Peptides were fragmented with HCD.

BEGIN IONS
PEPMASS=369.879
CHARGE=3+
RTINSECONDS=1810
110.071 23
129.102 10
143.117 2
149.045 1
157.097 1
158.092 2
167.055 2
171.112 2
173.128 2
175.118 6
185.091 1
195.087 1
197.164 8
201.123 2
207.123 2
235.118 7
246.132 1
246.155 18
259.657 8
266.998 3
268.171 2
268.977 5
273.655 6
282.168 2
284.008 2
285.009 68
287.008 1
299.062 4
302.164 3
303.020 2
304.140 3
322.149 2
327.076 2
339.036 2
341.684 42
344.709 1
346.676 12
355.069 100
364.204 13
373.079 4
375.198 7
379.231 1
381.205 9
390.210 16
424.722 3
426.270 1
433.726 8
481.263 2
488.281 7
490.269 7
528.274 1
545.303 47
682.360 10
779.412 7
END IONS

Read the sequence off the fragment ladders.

For precursor m/z 369.879 and charge 3+: neutral mass 1106.615 Da.

y series read C-terminus first; origin at water plus a proton (19.018):
y1 175.118: +156.100 = R
y2 246.155: +71.037 = A
y3 375.198: +129.043 = E
y4 488.281: +113.083 = L/I
y5 545.303: +57.022 = G
y6 682.360: +137.057 = H
y7 779.412: +97.052 = P
Remaining mass between the last y ion and MH+: 328.21 = a gap that this step does not resolve

Sequence with mass gaps: <gap 328.21>PHGLEAR. Any L could be I.

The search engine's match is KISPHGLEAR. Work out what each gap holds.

The gap of 328.21 is KIS, calculated 328.211.
Total: 1106.620 Da calculated, 1106.615 Da from the precursor.

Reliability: almost certain, 99%
Fragment assignments: 110.071 [imm. H], 143.117 [internal GL-CO], 157.097 [internal SP-CO], 158.092 [y1-NH3], 171.112 [internal GL], 173.128 [internal IS-CO], 175.118 [y1], 185.091 [internal SP], 195.087 [internal HG], 201.123 [internal IS], 207.123 [internal PH-CO], 235.118 [internal PH], 246.155 [y2], 273.655 [b5-NH3++], 282.168 [b5++], 302.164 [b6-NH3++], 304.140 [internal SPH-H2O], 322.149 [internal SPH], 341.684 [y6++], 364.204 [prec-NH3+++], 375.198 [y3], 381.205 [y7-H2O++], 390.210 [y7++], 424.722 [y8-H2O++], 426.270 [b4], 433.726 [y8++], 481.263 [y9-H2O++], 488.281 [y4], 490.269 [y9++], 528.274 [y5-NH3], 545.303 [y5], 682.360 [y6], 779.412 [y7]